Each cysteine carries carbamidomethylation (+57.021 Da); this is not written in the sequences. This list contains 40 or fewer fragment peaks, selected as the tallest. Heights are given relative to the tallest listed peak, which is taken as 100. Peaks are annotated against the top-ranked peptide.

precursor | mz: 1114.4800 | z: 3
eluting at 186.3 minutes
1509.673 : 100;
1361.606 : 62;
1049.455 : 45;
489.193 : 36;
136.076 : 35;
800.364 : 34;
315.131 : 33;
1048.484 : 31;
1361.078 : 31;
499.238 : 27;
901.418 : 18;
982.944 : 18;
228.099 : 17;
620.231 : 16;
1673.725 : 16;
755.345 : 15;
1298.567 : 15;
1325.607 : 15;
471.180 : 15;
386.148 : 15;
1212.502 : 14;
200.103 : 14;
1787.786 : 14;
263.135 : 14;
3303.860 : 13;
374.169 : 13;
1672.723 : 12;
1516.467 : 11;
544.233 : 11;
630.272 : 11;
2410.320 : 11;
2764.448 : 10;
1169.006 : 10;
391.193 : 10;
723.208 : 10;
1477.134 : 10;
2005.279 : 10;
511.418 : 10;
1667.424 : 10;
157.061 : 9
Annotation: 630.272 y5; 800.364 y7 +GL; 901.418 y8 +T; 1048.484 y9 +F; 1298.567 y11 +SY; 1509.673 y13 +PN; 755.345 y13++; 1672.723 y14 +Y; 1787.786 y15 +N(deam); 1169.006 y19++; 1361.606 y22++ +PCQ; 374.169 b4; 489.193 b5 +D; 620.231 b6 +M; 157.061 b2-H2O; 228.099 b3-H2O; 471.180 b5-H2O; 200.103 int AQ; 315.131 int AQD; 386.148 int PCQ; 136.076 Y immonium; 1673.725 y14 isotope
Candidate peptides:
* SSAQDMPCQICYLN(deam)YPNSYFTGLECGHK	toss-up, 55%
* SSAQDMPCQICYLNYPNSYFTGLECGHK as its M+1 isotope	long shot, 30%
A deamidated peptide is hard to tell from a heavier isotope of the unmodified one.
Source protein: E3 ubiquitin-protein ligase ARIH1 (ARIH1, Q9Y4X5)
Organism: Homo sapiens

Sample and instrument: The sample analysed here came from Homo sapiens. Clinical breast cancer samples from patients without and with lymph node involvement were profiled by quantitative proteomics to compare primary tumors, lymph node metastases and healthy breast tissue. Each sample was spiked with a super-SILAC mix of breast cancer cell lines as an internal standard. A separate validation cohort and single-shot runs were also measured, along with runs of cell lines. Conditions of this sample: material: cell line. enzyme=trypsin. For these spectra the fragmentation method was HCD.